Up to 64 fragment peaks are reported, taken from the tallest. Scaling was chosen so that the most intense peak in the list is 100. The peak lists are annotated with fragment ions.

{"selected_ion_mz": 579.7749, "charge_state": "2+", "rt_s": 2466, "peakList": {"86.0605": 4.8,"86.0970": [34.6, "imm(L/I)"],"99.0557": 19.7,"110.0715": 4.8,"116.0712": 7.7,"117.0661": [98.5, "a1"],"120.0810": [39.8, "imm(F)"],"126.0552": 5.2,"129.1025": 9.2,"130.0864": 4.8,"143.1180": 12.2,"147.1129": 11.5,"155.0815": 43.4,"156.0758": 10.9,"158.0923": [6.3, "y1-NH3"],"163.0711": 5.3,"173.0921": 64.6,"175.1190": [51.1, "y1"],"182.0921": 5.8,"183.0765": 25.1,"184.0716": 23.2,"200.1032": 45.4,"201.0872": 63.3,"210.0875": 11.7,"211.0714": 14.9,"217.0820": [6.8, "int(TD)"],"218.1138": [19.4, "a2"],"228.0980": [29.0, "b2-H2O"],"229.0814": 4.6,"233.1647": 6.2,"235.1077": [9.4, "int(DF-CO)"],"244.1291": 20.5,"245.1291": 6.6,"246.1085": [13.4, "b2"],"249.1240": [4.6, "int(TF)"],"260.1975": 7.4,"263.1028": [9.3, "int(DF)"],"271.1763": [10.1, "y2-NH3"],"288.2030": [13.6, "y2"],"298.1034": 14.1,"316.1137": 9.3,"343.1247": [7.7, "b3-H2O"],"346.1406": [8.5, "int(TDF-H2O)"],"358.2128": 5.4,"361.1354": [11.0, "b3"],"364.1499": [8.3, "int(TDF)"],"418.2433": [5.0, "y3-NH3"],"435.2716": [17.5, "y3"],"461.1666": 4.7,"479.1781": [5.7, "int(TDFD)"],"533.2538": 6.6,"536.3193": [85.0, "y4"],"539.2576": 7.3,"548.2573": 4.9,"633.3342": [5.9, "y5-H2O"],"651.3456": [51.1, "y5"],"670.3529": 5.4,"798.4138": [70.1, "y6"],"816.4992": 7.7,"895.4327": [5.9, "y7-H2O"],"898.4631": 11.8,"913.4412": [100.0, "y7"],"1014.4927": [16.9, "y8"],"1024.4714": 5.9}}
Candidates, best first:
1. (+57.02)-STDFDTFLR - 0.85
2. other - 0.15
Modified residues: carbamidomethylation on the N-terminus
Calculated mass: 1157.5353 Da
Precursor mass error: -0.0 ppm
Share of listed intensity explained: 59%

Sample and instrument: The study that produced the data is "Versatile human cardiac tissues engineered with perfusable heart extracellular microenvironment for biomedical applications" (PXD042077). Derived from Sus scrofa domesticus. Sample details: material: decellularized heart extracellular matrix hydrogel. Proteolytic enzyme: trypsin. Fragmentation was carried out by HCD, with Q Exactive HF as the instrument.